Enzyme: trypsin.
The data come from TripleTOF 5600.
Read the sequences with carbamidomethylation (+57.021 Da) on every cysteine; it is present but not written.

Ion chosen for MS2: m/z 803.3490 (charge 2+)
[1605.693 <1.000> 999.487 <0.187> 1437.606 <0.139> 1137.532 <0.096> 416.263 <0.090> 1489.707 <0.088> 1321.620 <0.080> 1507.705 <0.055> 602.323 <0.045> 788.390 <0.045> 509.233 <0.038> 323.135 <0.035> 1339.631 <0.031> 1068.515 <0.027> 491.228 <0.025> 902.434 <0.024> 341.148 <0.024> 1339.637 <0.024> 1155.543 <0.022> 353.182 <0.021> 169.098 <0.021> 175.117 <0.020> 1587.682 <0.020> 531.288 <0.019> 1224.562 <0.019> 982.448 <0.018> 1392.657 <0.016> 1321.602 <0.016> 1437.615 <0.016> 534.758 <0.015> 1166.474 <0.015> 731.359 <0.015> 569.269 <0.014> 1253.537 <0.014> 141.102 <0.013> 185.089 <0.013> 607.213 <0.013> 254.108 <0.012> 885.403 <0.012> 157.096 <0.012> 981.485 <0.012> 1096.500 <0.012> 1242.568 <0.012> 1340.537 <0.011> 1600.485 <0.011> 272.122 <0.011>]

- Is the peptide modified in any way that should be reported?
  Yes. To be listed: phosphorylation on S6.

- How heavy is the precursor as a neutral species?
  Result 1604.683 Da; calc: (m/z − 1.00728) × 2.

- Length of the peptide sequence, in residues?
  A total of 16 residues.

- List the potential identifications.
  PAPSSS[Phospho]PNGEADAAVR
Certainty: 99%

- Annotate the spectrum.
  1605.693 is p, 999.487 is y10, 1437.606 is y14, 416.263 is y4, 602.323 is y6, 788.390 is y8, 509.233 is b6-H3PO4, 1339.631 is y14-H3PO4, 1068.515 is y11-H3PO4, 902.434 is y9, 1155.543 is y12-H3PO4, 353.182 is b4, 169.098 is b2, 175.117 is y1, 531.288 is y5, 982.448 is y10-NH3, 534.758 is y11-H3PO4++, 1166.474 is y11, 731.359 is y7, 1253.537 is y12, 141.102 is a2, 607.213 is b6, 885.403 is y9-NH3, 981.485 is y10-H2O, 1242.568 is y13-H3PO4, 1340.537 is y13, 272.122 is int PSS

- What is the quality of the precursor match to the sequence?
  The computed m/z is 803.3489; the error is therefore +0.2 ppm.

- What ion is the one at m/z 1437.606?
  m/z 1437.606 = y14; the last 14 residues (PSSSPNGEADAAVR), charge 1+.